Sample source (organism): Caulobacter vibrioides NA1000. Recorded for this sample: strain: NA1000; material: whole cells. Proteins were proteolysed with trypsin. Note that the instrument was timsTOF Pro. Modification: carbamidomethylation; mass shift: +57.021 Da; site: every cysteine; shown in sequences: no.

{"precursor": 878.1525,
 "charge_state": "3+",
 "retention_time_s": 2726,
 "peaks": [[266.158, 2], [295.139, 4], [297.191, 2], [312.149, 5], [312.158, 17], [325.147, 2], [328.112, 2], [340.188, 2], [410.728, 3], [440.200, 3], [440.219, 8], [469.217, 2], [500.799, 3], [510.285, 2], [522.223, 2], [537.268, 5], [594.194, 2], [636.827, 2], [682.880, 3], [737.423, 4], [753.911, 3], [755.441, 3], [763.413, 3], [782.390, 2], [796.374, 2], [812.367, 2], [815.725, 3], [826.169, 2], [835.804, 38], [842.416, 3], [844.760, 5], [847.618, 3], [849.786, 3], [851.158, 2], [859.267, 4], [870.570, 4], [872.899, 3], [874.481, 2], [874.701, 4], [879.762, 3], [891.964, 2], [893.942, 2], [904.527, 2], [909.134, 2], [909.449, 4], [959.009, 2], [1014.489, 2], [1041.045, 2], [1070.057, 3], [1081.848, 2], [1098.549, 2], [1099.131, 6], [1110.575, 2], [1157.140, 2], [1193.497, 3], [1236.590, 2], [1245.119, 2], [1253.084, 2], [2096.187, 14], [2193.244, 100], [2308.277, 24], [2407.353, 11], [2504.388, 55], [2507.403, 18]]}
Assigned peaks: 2096.187 = y19, 2193.244 = y20 +P, 2308.277 = y21 +D, 2407.353 = y22 +V, 2504.388 = y23 +P, 440.219 = b5, 537.268 = b6 +P, 312.158 = internal PVD, 510.285 = internal IMHK
Plausible peptides:
- GAPVDPPAPLVLIMHKPLGVVCSHK (60%)